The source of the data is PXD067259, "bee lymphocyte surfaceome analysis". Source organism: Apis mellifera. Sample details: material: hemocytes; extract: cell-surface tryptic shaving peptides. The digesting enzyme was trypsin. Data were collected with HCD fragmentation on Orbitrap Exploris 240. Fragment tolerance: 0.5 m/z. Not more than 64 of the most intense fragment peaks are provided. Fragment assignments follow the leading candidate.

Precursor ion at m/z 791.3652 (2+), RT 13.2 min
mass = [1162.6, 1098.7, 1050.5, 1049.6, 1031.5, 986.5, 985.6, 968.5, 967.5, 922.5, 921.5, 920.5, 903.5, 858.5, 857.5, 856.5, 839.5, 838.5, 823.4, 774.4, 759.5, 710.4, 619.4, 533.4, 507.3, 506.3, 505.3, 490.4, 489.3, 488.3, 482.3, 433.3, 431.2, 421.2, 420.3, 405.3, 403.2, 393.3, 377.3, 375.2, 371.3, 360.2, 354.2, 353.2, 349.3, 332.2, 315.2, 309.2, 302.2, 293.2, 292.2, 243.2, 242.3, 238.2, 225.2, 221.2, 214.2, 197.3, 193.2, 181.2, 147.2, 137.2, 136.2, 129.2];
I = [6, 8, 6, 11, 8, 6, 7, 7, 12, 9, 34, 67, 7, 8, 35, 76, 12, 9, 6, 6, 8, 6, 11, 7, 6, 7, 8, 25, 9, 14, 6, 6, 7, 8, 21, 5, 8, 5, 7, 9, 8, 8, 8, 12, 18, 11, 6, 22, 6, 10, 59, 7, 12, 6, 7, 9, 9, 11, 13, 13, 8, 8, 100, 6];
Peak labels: 136.2 [Imm-Y] | 147.2 [y1+] | 292.2 [b3+] | 315.2 [y3-NH3+] | 332.2 [y3+] | 403.2 [b4-NH3+] | 420.3 [b4+] | 421.2 [b4+ isotope] | 433.3 [y4+] | 490.4 [y5+] | 505.3 [a5+] | 533.4 [b5+] | 619.4 [y6+] | 759.5 [b7+] | 823.4 [y8+] | 903.5 [y9-NH3+] | 920.5 [y9+] | 921.5 [y9+ isotope] | 1031.5 [y10-H2O+] | 1049.6 [y10+] | 1050.5 [y10+ isotope] | 1162.6 [y11+]
Sequences that fit:
  AGYQLEPGM(ox)EGTNAK, 99%
Modifications: oxidation on M9
Formula: C66H104N18O25S
Monoisotopic mass: 1580.7141 Da
Precursor error: +1.1 ppm
Bonds covered: 10 of 14
Protein's organism: Apis mellifera
Measured neutral mass: 1580.716 Da
Residues whose order the peaks leave open: A1-Y3, G8-M9, N13-A14